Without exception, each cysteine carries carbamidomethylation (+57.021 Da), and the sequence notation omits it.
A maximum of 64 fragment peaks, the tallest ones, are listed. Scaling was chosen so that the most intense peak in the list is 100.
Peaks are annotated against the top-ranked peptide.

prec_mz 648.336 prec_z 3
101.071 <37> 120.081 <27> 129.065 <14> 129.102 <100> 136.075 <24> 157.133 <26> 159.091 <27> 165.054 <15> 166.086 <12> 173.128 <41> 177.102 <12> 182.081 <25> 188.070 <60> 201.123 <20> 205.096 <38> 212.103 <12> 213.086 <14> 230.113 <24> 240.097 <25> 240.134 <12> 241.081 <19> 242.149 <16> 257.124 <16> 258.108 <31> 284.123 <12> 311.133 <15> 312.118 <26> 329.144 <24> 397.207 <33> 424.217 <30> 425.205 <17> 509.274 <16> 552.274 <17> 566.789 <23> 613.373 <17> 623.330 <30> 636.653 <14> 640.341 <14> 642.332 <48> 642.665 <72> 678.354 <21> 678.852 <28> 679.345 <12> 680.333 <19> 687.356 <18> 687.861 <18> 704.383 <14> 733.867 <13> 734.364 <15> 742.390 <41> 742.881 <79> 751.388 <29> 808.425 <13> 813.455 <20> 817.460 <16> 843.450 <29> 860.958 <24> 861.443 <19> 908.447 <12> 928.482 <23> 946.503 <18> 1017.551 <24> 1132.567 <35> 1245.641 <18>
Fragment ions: y1 +W 205.096 | y5 704.383 | y6 +L 817.460 | y7 +E 946.503 | y8 +A 1017.551 | y8++ 509.274 | y9 +D 1132.567 | y9++ 566.789 | y10 +L 1245.641 | y10++ 623.330 | y11++ +Q 687.356 | y12++ +Q 751.388 | y14++ +AI 843.450 | b2 +QE 258.108 | b3 +A 329.144 | y7-H2O 928.482 | y11-H2O++ 678.354 | y11-NH3++ 678.852 | y12-H2O++ 742.390 | y12-NH3++ 742.881 | b2-H2O 240.097 | b2-NH3 241.081 | b3-H2O 311.133 | b3-NH3 312.118 | b4-H2O 424.217 | b4-NH3 425.205 | b5-H2O 552.274 | b6-H2O 680.333 | b8-H2O 908.447 | b15-H2O++ 860.958 | b15-NH3++ 861.443 | a1 101.071 | a2 230.113 | precursor-H2O+++ 642.332 | precursor-NH3+++ 642.665 | internal IQ 242.149 | internal QQ 257.124 | imm W 159.091 | y11++ isotope 687.861
Peptide candidates:
- QEAIQQLDAELRNTKW [very high]
Formula: C84H135N25O28
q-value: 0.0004
Protein match: Neurofilament heavy polypeptide (NEFH, P12036)
Location: 361-376
Protein's organism: Homo sapiens
Order not shown by the fragments: Q1-E2, R12-K15

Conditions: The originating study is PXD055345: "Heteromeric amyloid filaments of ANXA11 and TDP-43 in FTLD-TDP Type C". The analysed material came from Homo sapiens. Sample details: material: prefrontal cortex, sarkosyl-insoluble filament extract; clinical group: FTLD-TDP type C; extract: sarkosyl-insoluble, chymotrypsin digest; fraction: 5. Peptides were produced with chymotrypsin as the protease. Mass spectrometer Q Exactive Plus, fragmentation HCD.